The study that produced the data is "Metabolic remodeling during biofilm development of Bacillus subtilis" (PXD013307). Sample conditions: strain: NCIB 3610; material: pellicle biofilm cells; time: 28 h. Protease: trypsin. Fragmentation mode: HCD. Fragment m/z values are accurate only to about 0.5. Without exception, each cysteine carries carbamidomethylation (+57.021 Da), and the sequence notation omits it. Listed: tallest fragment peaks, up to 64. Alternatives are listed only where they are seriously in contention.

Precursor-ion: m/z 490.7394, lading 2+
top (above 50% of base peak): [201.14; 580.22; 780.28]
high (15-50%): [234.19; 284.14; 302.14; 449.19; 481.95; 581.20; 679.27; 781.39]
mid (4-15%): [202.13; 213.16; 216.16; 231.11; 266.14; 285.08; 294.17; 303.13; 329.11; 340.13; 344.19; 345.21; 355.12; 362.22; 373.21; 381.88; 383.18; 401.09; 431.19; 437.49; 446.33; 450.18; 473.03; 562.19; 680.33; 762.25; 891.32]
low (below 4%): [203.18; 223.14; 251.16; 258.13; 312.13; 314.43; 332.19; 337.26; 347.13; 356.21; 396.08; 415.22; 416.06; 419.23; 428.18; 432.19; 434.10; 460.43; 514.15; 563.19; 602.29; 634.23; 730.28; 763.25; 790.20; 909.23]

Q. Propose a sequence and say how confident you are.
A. AETVMSQSK, almost certain, 99%

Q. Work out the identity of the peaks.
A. 234.19 y2, 362.22 y3, 449.19 y4, 580.22 y5, 679.27 y6, 780.28 y7, 201.14 b2, 302.14 b3, 401.09 b4, 344.19 y3-H2O, 345.21 y3-NH3, 431.19 y4-H2O, 562.19 y5-H2O, 891.32 y8-H2O, 284.14 b3-H2O, 383.18 b4-H2O, 514.15 b5-H2O, 730.28 b7-NH3, 481.95 prec-H2O²⁺, 450.18 y4+i, 581.20 y5+i, 680.33 y6+i, 781.39 y7+i

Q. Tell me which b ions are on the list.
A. b2, b3 and b4.